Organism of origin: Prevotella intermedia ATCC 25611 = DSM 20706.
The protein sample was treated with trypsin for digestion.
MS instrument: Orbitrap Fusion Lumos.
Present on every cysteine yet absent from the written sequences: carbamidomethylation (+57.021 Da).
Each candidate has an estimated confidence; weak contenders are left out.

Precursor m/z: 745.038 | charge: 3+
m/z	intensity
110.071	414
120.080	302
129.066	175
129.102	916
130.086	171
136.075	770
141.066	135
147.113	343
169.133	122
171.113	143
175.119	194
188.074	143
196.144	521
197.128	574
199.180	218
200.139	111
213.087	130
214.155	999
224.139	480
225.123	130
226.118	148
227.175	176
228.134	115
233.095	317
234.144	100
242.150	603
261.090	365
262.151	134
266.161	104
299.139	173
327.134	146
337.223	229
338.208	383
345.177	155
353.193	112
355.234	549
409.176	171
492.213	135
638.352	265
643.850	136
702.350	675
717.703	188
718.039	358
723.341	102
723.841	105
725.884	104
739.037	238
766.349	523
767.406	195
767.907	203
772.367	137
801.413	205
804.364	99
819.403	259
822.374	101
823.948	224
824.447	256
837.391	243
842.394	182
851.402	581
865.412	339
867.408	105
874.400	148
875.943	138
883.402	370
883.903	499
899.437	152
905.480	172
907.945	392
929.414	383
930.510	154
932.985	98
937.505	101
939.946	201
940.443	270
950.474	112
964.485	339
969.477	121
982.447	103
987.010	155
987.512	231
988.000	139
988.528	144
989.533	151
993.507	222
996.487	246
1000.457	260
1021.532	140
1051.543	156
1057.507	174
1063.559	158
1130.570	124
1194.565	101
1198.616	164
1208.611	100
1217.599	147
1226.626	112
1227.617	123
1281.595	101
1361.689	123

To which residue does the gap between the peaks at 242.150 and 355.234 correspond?
Taking the difference yields 113.084, in agreement with leucine or isoleucine (L/I), residue mass 113.084.

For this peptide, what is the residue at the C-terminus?
That is lysine (K).

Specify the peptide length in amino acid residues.
Peptide length = 18 residues.

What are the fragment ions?
147.113: y1, 409.176: y3, 766.349: y6, 929.414: y7, 1057.507: y8, 1194.565: y9, 1281.595: y10, 804.364: y12(2+), 883.402: y14(2+), 939.946: y15(2+), 996.487: y16(2+), 702.350: y17(3+), 242.150: b2, 355.234: b3, 129.102: y1-H2O, 130.086: y1-NH3, 345.177: y3-CH4SO, 492.213: y4-CH4SO, 865.412: y7-CH4SO, 993.507: y8-CH4SO, 1130.570: y9-CH4SO, 1217.599: y10-CH4SO, 772.367: y12-CH4SO(2+), 851.402: y14-CH4SO(2+), 874.400: y14-H2O(2+), 907.945: y15-CH4SO(2+), 964.485: y16-CH4SO(2+), 224.139: b2-H2O, 225.123: b2-NH3, 337.223: b3-H2O, 338.208: b3-NH3, 1021.532: b9-H2O, 643.850: b11-H2O(2+), 214.155: a2, 739.037: p-H2O(3+), 353.193: internal SHK, 110.071: H immonium, 136.075: Y immonium, 883.903: y14(2+) M+1, 940.443: y15(2+) M+1

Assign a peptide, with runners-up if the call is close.
1. QLLLGTYYSHKYPLM(ox)M(ox)DK (secure, 99%)